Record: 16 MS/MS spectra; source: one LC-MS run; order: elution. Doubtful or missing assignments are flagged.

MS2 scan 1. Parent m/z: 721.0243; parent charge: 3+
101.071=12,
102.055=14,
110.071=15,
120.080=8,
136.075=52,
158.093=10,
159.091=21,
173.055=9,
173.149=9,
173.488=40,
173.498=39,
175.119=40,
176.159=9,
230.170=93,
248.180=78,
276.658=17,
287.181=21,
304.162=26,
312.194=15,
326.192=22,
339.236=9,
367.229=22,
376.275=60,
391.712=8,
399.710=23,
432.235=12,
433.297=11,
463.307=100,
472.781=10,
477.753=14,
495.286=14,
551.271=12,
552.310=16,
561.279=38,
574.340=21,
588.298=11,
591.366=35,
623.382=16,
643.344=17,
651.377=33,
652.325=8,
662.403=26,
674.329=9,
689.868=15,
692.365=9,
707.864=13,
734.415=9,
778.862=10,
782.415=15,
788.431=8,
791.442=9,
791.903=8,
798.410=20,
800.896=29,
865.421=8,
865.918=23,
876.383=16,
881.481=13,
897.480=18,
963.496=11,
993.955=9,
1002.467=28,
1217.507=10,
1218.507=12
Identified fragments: 230.170 [cleaved tag], 175.119 [y1], 561.279 [y4], 800.896 [b10^2+], 159.091 [imm W], 643.344 [b7^2+], 876.383 [y7], 102.055 [imm E], 707.864 [b8^2+], 432.235 [y3], 1218.507 [y10 iso1], 101.071 [imm Q], 1217.507 [y10], 472.781 [b4^2+], 158.093 [y1-NH3], 865.421 [b11^2+]
Sequence: (tmt)-NQN(deam)K(tmt)PEDEADEWAR (less likely); (tmt)-N(deam)QNK(tmt)PEDEADEWAR (less likely); (tmt)-NQ(deam)NK(tmt)PEDEADEWAR (less likely)

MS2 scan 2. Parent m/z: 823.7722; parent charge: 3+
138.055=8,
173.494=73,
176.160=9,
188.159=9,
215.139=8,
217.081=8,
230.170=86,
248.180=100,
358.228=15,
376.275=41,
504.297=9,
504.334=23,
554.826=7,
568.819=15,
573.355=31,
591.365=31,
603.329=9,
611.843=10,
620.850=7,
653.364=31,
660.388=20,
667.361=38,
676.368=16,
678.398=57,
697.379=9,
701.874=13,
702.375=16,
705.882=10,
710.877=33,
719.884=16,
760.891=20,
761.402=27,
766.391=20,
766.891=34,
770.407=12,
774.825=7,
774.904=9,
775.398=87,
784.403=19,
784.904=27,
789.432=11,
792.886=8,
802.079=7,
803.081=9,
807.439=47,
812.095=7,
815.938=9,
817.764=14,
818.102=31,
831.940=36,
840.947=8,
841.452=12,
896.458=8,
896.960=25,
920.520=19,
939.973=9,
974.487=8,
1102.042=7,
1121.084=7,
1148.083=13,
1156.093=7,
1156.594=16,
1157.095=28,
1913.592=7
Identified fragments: -
Sequence: no reliable match

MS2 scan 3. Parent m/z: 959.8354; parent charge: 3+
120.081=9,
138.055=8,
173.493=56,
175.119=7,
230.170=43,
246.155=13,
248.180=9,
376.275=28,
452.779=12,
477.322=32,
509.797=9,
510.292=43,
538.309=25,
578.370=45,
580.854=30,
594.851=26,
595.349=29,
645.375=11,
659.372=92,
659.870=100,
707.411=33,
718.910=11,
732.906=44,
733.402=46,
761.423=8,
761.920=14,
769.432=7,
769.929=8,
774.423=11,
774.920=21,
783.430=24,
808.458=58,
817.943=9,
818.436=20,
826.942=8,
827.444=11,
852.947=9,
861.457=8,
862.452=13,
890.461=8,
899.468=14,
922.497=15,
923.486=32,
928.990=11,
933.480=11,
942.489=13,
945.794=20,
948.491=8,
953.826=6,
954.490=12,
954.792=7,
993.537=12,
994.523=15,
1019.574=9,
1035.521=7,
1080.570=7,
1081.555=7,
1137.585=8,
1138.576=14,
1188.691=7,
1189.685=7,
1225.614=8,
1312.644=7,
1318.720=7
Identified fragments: 659.870 [b8^2+ iso1], 659.372 [b8^2+], 808.458 [y5], 733.402 [b9^2+ iso1], 578.370 [y3], 732.906 [b9^2+], 230.170 [cleaved tag], 707.411 [y4], 477.322 [y2], 923.486 [y6], 595.349 [b7^2+ iso1], 376.275 [y1], 594.851 [b7^2+], 538.309 [b6^2+], 783.430 [b10^2+], 774.920 [b10-NH3^2+], 818.436 [b11-NH3^2+], 994.523 [y7], 1138.576 [y9], 942.489 [b14^2+], 452.779 [b4^2+], 827.444 [b11^2+ iso1], 774.423 [b10-H2O^2+], 933.480 [b14-H2O^2+], 817.943 [b11-H2O^2+], 120.081 [imm F], 509.797 [b5^2+], 890.461 [b13-NH3^2+], 861.457 [b12-H2O^2+], 1225.614 [y10], 826.942 [b11^2+], 1035.521 [b16^2+], 1081.555 [y8], 1312.644 [y11], 1189.685 [b7 iso1], 1188.691 [b7], 953.826 [precursor-H2O^3+]
Sequence: (tmt)-TK(tmt)SENGLEFTSSGSAN(deam)TETTK(tmt) (almost certain)
Monoisotopic mass: 2876.4860 Da; Order not fixed by the main ion series: T1-E4

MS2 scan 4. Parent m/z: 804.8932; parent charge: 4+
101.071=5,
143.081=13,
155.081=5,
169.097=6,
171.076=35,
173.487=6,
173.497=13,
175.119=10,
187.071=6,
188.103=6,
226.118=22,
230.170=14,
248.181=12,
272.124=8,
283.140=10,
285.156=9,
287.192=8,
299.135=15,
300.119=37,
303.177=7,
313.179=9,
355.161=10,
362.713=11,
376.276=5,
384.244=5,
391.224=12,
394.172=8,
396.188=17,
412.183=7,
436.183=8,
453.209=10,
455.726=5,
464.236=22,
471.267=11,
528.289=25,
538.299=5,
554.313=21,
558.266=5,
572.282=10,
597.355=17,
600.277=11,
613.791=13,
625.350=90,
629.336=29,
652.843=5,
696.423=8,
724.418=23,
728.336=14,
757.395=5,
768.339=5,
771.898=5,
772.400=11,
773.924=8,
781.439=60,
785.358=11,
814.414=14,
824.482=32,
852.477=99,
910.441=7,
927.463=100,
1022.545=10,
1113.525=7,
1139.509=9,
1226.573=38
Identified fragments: 927.463 [y10], 852.477 [b8], 625.350 [b5], 781.439 [b7], 1226.573 [y13], 300.119 [GEP(ox) internal], 171.076 [P(ox)G internal], 824.482 [a8], 629.336 [y7], 528.289 [y6], 724.418 [b6], 464.236 [y10^2+], 226.118 [PQ internal], 554.313 [b4], 597.355 [a5], 396.188 [P(ox)GPQ internal], 299.135 [P(ox)GQ internal], 814.414 [y9], 230.170 [cleaved tag], 143.081 [P(ox)G-CO internal], 613.791 [y13^2+], 471.267 [y5], 600.277 [P(ox)GPQGF internal], 355.161 [PAGE internal], 453.209 [P(ox)GPQG internal], 1022.545 [b10], 175.119 [y1], 283.140 [GPQ internal], 285.156 [GAVG internal], 287.192 [b1], 696.423 [a6], 910.441 [y10-NH3], 303.177 [y3], 1113.525 [y12], 187.071 [GE internal], 169.097 [PA internal], 757.395 [y8], 384.244 [b2], 155.081 [GP internal], 558.266 [PQGFQ internal], 101.071 [imm Q], 455.726 [y10-NH3^2+]
Sequence: (tmt)-GPP(ox)GAVGAP(ox)GPQGFQGPAGEP(ox)GEP(ox)GQTGPAGAR (more likely than not)

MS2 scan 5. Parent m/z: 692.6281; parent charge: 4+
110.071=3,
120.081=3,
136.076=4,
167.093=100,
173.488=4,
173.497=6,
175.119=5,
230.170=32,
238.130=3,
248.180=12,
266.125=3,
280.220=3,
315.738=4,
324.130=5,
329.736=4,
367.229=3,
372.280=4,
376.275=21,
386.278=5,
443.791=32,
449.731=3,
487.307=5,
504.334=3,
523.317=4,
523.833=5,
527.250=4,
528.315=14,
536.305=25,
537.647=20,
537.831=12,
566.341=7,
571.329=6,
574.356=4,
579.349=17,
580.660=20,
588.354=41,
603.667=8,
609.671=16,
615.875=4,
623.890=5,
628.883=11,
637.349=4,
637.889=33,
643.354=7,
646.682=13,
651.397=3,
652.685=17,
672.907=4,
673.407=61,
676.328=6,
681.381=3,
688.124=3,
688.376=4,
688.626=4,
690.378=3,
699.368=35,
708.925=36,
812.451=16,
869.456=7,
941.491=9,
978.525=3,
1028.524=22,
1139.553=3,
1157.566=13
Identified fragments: 673.407 [b9^2+], 588.354 [b7^2+], 708.925 [b10^2+], 699.368 [y3], 637.889 [b8^2+], 230.170 [cleaved tag], 443.791 [b4^2+], 536.305 [y2], 1028.524 [y6], 376.275 [y1], 580.660 [b12^3+], 537.647 [b11^3+], 579.349 [b7-H2O^2+], 652.685 [b14^3+], 812.451 [y4], 609.671 [b13^3+], 1157.566 [y7], 537.831 [b6^2+], 628.883 [b8-H2O^2+], 941.491 [y5], 676.328 [y8^2+], 487.307 [b5^2+], 324.130 [H(cam)E internal], 386.278 [b3^2+], 329.736 [b2^2+], 688.376 [precursor-NH3^4+], 136.076 [imm Y], 688.626 [precursor-NH3^4+ iso1], 266.125 [AH(cam) internal], 688.124 [precursor-H2O^4+], 110.071 [imm H], 238.130 [AH(cam)-CO internal], 690.378 [b15^3+], 978.525 [b14^2+], 1139.553 [y7-H2O]
Sequence: (tmt)-K(tmt)ALDSTTVAAH(cam)ESEIYC(cam)K(tmt) (more likely than not)

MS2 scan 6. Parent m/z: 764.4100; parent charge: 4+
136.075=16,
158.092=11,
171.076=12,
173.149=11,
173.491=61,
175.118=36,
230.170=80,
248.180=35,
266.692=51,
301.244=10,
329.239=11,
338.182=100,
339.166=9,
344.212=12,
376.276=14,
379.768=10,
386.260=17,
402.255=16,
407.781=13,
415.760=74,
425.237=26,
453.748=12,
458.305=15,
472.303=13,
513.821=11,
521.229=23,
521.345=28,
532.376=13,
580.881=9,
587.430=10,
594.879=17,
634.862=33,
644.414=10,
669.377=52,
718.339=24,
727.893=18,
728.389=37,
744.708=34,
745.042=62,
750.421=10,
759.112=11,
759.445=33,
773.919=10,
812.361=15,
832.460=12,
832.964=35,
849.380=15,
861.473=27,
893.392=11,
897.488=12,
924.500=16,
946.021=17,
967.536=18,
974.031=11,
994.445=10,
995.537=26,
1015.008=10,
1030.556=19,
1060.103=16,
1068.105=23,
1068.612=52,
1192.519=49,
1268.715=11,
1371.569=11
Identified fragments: 230.170 [cleaved tag], 669.377 [b5], 175.118 [y1], 832.964 [y14^2+], 634.862 [y10^2+], 861.473 [y15^2+], 995.537 [b9], 1030.556 [y19^2+], 727.893 [y12^2+], 967.536 [a9], 386.260 [b2], 924.500 [b8], 1268.715 [y10], 158.092 [y1-NH3], 329.239 [b1], 974.031 [y18^2+], 301.244 [a1], 339.166 [AP(ox)GP internal]
Sequence: (tmt)-VGP(ox)P(ox)GPTGAP(ox)GPAGPLGEP(ox)GK(tmt)EGPP(ox)GLR (less likely)

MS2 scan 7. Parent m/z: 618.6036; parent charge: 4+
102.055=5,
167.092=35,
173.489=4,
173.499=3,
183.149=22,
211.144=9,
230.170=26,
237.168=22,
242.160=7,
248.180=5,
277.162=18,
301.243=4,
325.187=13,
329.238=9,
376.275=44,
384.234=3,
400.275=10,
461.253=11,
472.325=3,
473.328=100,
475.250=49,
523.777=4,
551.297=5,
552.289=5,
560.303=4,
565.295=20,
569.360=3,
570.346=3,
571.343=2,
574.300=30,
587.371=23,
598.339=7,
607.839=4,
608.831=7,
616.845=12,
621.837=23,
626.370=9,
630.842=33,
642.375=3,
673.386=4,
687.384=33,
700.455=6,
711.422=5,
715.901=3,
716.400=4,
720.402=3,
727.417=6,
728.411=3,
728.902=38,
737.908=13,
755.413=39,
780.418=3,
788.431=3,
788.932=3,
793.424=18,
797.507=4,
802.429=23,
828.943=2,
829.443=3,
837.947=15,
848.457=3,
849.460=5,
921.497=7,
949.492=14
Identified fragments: 473.328 [y2], 475.250 [b6^2+], 376.275 [y1], 755.413 [b5], 728.902 [b11-H2O^2+], 630.842 [b9^2+], 687.384 [b10^2+], 574.300 [b8^2+], 230.170 [cleaved tag], 621.837 [b9-H2O^2+], 587.371 [y3], 802.429 [b12^2+], 237.168 [y2^2+], 183.149 [PL-CO internal], 565.295 [b8-H2O^2+], 793.424 [b12-H2O^2+], 837.947 [b13^2+], 949.492 [b6], 325.187 [PLN internal], 737.908 [b11^2+], 400.275 [b2], 211.144 [PL internal], 626.370 [b4], 329.238 [b1], 921.497 [a6], 700.455 [y4], 727.417 [a5], 102.055 [imm E], 797.507 [y5], 301.243 [a1], 523.777 [b7^2+], 829.443 [b13-H2O^2+ iso1], 570.346 [y3-NH3], 569.360 [y3-H2O], 828.943 [b13-H2O^2+]
Sequence: (tmt)-VAPEEH(cam)PTLLTEAPLNPK(tmt) (more likely than not)

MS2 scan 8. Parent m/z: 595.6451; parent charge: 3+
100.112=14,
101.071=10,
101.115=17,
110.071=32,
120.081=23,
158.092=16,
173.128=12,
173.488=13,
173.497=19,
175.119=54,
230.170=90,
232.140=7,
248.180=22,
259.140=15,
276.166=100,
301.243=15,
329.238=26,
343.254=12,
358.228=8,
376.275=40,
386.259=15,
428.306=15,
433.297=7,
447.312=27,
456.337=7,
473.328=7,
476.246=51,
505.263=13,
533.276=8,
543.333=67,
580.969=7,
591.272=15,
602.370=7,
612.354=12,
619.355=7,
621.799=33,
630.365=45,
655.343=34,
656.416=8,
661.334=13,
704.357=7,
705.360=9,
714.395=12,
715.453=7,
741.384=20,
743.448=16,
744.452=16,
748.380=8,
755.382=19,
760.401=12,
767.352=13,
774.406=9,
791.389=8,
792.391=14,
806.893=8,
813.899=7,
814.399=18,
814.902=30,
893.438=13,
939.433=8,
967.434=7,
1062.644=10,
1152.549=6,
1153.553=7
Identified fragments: -
Sequence: no peptide assigned

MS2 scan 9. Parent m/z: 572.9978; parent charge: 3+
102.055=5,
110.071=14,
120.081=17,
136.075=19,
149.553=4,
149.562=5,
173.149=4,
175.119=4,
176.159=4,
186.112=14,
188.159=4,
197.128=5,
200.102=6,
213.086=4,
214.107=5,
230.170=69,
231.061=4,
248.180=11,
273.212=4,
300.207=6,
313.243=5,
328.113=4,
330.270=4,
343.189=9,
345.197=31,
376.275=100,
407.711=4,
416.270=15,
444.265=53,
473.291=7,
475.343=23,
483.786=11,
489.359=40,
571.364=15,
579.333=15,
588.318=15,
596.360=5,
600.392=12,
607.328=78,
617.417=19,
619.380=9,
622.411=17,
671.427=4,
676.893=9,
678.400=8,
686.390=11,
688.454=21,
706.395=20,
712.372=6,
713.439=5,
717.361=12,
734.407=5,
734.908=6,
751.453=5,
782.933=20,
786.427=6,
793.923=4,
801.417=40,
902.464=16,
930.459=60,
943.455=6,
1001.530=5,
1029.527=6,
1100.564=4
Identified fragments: 376.275 [y1], 230.170 [cleaved tag], 930.459 [b5], 489.359 [y2], 801.417 [b4], 688.454 [y4], 617.417 [y3], 902.464 [a5], 571.364 [b2], 600.392 [y3-NH3], 686.390 [b3], 1029.527 [b6], 102.055 [imm E], 1001.530 [a6], 1100.564 [b7], 671.427 [y4-NH3]
Sequence: (tmt)-LK(succ)DDEVAQLK(tmt) (highly likely)
Monoisotopic mass: 1715.9711 Da; Order not fixed by the main ion series: L1-K2

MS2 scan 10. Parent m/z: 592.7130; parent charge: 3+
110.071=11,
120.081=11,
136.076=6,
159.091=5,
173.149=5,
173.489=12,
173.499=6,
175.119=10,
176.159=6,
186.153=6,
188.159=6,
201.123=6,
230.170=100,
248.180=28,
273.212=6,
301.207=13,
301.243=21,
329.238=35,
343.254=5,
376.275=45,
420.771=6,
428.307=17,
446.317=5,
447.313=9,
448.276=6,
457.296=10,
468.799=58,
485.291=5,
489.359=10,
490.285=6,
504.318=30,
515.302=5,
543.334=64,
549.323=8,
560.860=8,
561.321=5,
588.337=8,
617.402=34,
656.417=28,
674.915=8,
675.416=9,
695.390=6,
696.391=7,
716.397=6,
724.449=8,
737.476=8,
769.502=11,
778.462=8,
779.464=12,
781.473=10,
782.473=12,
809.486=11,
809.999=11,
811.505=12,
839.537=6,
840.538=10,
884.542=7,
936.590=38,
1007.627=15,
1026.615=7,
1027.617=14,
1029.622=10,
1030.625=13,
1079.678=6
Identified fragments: -
Sequence: no reliable match

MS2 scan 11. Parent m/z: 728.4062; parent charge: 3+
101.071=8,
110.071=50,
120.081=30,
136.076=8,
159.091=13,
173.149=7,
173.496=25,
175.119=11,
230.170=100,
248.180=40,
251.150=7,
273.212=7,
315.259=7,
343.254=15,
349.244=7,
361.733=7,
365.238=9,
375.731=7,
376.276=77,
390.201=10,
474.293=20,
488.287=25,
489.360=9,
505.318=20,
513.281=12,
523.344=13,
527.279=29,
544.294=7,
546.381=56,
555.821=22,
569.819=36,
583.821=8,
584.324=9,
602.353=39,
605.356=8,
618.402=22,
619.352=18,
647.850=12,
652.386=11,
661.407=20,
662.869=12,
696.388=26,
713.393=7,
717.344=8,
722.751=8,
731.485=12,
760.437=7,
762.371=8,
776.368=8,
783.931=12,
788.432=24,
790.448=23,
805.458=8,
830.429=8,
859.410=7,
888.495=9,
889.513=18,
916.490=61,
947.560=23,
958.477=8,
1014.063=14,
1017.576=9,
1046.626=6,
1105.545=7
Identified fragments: 230.170 [cleaved tag], 376.276 [y1], 916.490 [b5], 546.381 [y3], 110.071 [imm H], 602.353 [b3], 527.279 [b6^2+], 788.432 [b4], 790.448 [y5], 661.407 [y4], 474.293 [b2], 889.513 [y6], 343.254 [b1], 159.091 [imm W], 647.850 [b8^2+], 1017.576 [y7], 489.360 [y2], 888.495 [a5], 584.324 [b7^2+ iso1], 583.821 [b7^2+], 101.071 [imm Q], 760.437 [a4], 315.259 [a1], 251.150 [HL internal]
Sequence: (tmt)-IMQWQHLQVEN(deam)GLK(tmt) (almost certain)
Monoisotopic mass: 2182.1974 Da; Order not fixed by the main ion series: none

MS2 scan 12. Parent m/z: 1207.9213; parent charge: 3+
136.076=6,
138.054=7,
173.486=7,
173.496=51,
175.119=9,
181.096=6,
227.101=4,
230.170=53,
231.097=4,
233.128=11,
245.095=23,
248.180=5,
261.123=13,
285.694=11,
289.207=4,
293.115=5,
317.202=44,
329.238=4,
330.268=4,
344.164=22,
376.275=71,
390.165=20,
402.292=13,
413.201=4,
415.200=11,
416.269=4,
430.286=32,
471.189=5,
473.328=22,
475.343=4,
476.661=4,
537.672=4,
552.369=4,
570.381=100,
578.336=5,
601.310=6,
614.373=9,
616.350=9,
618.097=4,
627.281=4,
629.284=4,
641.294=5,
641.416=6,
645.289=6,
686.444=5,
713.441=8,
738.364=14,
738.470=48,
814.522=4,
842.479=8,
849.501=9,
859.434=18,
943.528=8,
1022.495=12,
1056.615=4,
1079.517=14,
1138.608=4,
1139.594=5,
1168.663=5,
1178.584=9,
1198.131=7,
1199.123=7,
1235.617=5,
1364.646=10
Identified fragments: 570.381 [y3], 376.275 [y1], 230.170 [cleaved tag], 738.470 [y5], 245.095 [PM(ox) internal], 473.328 [y2], 344.164 [PM(ox)V internal], 390.165 [EPY internal], 859.434 [b6], 1079.517 [b8], 261.123 [PY internal], 1022.495 [b7], 285.694 [y3^2+], 233.128 [PY-CO internal], 415.200 [PM(ox)VA internal], 1364.646 [b11], 849.501 [y6-NH3], 1178.584 [b9], 616.350 [b4], 136.076 [imm Y], 645.289 [PM(ox)VATE internal], 641.416 [y4], 1235.617 [b10], 293.115 [EY internal], 471.189 [PEPM(ox) internal], 641.294 [PEPM(ox)VA internal], 227.101 [EP internal], 329.238 [b1], 552.369 [y3-H2O], 231.097 [TE internal], 416.269 [b2]
Sequence: (tmt)-VSAENEYGVGEPYEMPEPM(ox)VATEQPAPPK(tmt) isolated at M+1 (about even); (tmt)-VSAENEYGVGEPYEM(ox)PEPMVATEQPAPPK(tmt) isolated at M+1 (less likely); (tmt)-VSAENEYGVGEP(ox)YEMPEPMVATEQPAPPK(tmt) isolated at M+1 (less likely); (tmt)-VSAENEYGVGEPYEMP(ox)EPMVATEQPAPPK(tmt) isolated at M+1 (less likely)

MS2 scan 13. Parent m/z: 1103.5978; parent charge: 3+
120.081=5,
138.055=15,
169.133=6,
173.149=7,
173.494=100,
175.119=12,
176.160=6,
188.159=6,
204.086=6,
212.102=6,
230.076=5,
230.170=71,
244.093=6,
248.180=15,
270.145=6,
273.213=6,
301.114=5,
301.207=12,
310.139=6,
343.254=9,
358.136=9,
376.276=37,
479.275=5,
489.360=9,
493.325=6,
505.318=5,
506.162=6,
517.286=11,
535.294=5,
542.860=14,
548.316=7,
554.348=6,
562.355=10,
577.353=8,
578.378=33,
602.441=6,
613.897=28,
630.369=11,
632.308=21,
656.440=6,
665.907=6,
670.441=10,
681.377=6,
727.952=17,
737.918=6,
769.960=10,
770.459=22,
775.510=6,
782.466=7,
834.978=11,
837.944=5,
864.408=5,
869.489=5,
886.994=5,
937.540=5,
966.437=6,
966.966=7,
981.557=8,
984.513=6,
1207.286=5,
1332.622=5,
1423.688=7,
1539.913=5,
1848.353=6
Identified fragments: 230.170 [cleaved tag], 578.378 [b7^2+], 613.897 [b8^2+], 727.952 [b10^2+], 542.860 [b6^2+], 175.119 [y1], 670.441 [b9^2+], 1423.688 [y13], 493.325 [b5^2+], 775.510 [b3], 886.994 [b13^2+]
Sequence: (tmt)-STK(tmt)PIVAAIN(deam)GTC(cam)LGGGLELAISC(cam)QYR (highly likely)
Monoisotopic mass: 3307.7674 Da; Order not fixed by the main ion series: S1-K3, P4-I5, G11-C13, G15-Y26

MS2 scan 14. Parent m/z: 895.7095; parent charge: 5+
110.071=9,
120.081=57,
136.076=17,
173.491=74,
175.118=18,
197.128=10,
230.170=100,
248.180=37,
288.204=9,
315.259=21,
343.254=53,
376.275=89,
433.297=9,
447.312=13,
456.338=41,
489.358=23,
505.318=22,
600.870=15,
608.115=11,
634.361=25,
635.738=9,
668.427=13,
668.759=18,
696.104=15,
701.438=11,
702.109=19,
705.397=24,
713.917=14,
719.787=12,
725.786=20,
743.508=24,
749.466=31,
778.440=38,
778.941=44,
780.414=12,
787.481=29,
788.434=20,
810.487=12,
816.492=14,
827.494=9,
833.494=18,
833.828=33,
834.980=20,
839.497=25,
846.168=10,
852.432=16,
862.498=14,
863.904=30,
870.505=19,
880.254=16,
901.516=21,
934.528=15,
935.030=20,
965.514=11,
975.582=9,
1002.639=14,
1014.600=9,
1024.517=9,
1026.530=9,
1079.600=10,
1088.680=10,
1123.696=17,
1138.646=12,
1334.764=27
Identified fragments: 230.170 [cleaved tag], 376.275 [y1], 120.081 [imm F], 343.254 [b1], 749.466 [b15^3+], 787.481 [b16^3+], 634.361 [y3], 705.397 [y4], 743.508 [b7^2+], 505.318 [y2], 901.516 [y6-CH4SO], 315.259 [a1], 725.786 [b14^3+], 788.434 [y5-CH4SO], 702.109 [b13^3+], 668.759 [b12^3+ iso1], 136.076 [imm Y], 1123.696 [b15^2+], 852.432 [y5], 816.492 [b17^3+], 668.427 [b12^3+], 965.514 [y6], 1014.600 [y7-CH4SO]
Sequence: (tmt)-LK(tmt)PAFIK(tmt)PYGTVTAANSSFLTDGASAVLIM(ox)AEEK(tmt) isolated at M+1 (highly likely)
Monoisotopic mass: 4472.5052 Da; Order not fixed by the main ion series: K2-K7, P8-V12, S18-L28

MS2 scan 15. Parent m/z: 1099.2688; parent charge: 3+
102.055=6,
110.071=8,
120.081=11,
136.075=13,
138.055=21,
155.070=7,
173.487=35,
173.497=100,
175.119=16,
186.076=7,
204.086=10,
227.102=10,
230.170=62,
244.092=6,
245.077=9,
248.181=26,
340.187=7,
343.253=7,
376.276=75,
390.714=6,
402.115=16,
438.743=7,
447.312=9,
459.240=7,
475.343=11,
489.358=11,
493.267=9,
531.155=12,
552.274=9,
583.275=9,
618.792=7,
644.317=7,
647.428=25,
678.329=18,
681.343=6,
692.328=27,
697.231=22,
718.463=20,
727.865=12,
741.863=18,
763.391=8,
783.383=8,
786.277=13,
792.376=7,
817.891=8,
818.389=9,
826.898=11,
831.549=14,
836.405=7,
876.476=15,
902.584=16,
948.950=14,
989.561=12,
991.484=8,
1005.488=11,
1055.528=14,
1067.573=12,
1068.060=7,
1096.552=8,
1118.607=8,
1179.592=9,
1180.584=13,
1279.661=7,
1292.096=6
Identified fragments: 376.276 [y1], 230.170 [cleaved tag], 692.328 [b10^2+], 647.428 [y4], 718.463 [y5], 741.863 [b11^2+], 902.584 [y7], 831.549 [y6], 948.950 [b15^2+], 120.081 [imm F], 826.898 [b13-H2O^2+], 1005.488 [b16^2+], 489.358 [y2], 583.275 [b8^2+], 1096.552 [b18-H2O^2+], 110.071 [imm H], 783.383 [b12-H2O^2+], 340.187 [PEI internal], 644.317 [b4], 459.240 [b2], 618.792 [b9^2+], 102.055 [imm E]
Sequence: (tmt)-NDANPETH(cam)AFVTSPEIVTALAIAGTLK(tmt) (more likely than not)

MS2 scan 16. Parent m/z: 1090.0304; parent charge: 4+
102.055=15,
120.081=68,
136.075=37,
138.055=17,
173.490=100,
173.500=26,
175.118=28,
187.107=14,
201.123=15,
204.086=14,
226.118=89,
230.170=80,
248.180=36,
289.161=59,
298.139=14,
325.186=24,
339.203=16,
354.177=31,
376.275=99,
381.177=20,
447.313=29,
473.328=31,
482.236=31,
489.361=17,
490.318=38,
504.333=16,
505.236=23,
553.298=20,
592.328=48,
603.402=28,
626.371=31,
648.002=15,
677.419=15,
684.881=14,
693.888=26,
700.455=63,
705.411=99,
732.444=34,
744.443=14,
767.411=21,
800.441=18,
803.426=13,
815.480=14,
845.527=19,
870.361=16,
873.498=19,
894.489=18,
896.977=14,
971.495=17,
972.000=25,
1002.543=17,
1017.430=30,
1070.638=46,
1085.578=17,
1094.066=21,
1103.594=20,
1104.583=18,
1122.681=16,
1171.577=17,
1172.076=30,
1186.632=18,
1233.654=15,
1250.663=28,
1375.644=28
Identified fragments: 705.411 [b4], 230.170 [cleaved tag], 120.081 [imm F], 289.161 [y2], 592.328 [b3], 136.075 [imm Y], 482.236 [PQQQ internal], 354.177 [PQQ internal], 1017.430 [y8], 175.118 [y1], 1250.663 [b9], 325.186 [PQV internal], 505.236 [y4], 1103.594 [b8], 553.298 [PQVID internal], 873.498 [b6], 1085.578 [b8-H2O], 1002.543 [b7], 870.361 [y7], 339.203 [QLP internal], 102.055 [imm E], 677.419 [a4], 298.139 [PAE internal]
Sequence: (tmt)-SFQLPAETFPQQQPQVIDVDEVEETGVVFSYN(deam)TDNR (about even)

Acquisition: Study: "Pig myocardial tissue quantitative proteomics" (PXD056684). This sample is of Sus scrofa domesticus origin. Sample conditions: strain: Large White; material: myocardial tissue. Digestion of the proteins employed trypsin. These are HCD spectra acquired on Orbitrap Fusion.